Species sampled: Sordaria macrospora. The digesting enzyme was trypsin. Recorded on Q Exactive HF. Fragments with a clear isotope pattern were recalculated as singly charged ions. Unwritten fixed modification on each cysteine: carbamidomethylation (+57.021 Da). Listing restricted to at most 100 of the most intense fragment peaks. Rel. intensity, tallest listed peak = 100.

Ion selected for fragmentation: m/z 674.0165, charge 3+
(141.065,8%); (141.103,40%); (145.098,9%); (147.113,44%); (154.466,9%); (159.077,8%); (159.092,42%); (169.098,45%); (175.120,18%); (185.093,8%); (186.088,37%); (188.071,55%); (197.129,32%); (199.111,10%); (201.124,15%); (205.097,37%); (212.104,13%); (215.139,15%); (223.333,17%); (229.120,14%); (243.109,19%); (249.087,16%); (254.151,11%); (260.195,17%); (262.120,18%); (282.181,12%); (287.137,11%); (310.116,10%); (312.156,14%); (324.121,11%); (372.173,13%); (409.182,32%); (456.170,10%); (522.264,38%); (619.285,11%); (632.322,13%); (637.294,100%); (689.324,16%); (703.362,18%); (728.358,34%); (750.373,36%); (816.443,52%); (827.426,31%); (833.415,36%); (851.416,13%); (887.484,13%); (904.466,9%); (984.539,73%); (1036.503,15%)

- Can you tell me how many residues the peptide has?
  Residue count: 19.

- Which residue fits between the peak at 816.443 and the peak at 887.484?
  Subtraction gives 71.041, which matches the residue mass of alanine (A) (71.037).

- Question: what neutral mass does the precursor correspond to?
  Taking the proton mass 1.00728 off the m/z and then multiplying by 3 gives 2019.028 Da.

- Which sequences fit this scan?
  HGDVLDLTANPALANEELK, 99%

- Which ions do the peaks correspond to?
  147.113 -> y1+; 260.195 -> y2+; 632.322 -> y5+; 703.362 -> y6+; 816.443 -> y7+; 887.484 -> y8+; 984.539 -> y9+; 310.116 -> b3+; 409.182 -> b4+; 205.097 -> b4++; 522.264 -> b5+; 637.294 -> b6+; 750.373 -> b7+; 851.416 -> b8+; 1036.503 -> b10+; 619.285 -> b6-H2O+; 833.415 -> b8-H2O+; 904.466 -> b9-H2O+; 141.103 -> internal-PA-CO; 169.098 -> internal-PA; 186.088 -> internal-AN; 197.129 -> internal-LT-H2O; 201.124 -> internal-LD-CO; 212.104 -> internal-NP; 215.139 -> internal-LT; 229.120 -> internal-LD; 282.181 -> internal-PAL; 372.173 -> internal-EEL

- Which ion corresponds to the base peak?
  Ion: b6+. m/z: 637.294. Corresponds to the first 6 residues (HGDVLD), charge 1+.

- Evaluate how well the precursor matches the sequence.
  The calculated value is m/z 674.0164, and the resulting error is +0.2 ppm.